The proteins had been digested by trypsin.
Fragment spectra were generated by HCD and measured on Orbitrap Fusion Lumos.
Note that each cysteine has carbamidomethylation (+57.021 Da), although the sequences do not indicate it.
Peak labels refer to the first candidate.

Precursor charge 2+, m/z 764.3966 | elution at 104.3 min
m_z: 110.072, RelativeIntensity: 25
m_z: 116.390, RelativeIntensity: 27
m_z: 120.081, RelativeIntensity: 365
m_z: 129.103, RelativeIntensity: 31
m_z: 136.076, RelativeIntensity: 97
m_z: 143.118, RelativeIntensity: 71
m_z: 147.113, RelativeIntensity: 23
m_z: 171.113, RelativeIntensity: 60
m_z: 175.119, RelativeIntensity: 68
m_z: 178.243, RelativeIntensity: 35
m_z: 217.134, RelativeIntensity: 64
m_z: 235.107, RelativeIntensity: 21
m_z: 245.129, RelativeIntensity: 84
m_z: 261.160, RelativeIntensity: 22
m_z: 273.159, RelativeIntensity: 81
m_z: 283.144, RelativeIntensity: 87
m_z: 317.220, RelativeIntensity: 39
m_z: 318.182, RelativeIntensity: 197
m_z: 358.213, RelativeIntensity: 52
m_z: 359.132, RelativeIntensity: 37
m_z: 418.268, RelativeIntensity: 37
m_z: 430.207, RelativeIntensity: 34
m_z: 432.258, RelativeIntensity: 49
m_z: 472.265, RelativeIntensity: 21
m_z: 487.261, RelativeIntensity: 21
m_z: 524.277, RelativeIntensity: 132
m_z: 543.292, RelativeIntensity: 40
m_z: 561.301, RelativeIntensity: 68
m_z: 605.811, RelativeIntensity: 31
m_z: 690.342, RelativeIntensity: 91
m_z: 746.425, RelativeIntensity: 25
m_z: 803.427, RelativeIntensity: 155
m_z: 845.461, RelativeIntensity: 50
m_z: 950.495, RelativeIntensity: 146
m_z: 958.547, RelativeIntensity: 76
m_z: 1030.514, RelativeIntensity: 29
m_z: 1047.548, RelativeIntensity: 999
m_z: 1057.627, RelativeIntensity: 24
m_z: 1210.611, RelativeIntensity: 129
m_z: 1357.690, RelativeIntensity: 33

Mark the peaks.
175.12 (y1 +R); 432.26 (y4 +TGV); 561.30 (y5 +E); 690.34 (y6 +E); 803.43 (y7 +L); 950.50 (y8 +F); 1047.55 (y9 +P); 524.28 (y9^2); 1210.61 (y10 +Y); 605.81 (y10^2); 1357.69 (y11 +F); 171.11 (b2 +GL); 318.18 (b3 +F); 543.29 (y5-18); 1030.51 (y9-17); 143.12 (a2); 217.13 (int. PF-28); 245.13 (int. PF); 261.16 (int. LF); 358.21 (int. PFL); 120.08 (imm. F); 136.08 (imm. Y)

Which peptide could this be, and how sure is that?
{"GLFYPFLEETGVR": 0.99}

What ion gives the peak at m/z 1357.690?
The annotation at m/z 1357.690 is y11, which stands for the last 11 residues (FYPFLEETGVR), charge 1+.

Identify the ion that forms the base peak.
It is y9 at m/z 1047.548: the last 9 residues (PFLEETGVR), charge 1+.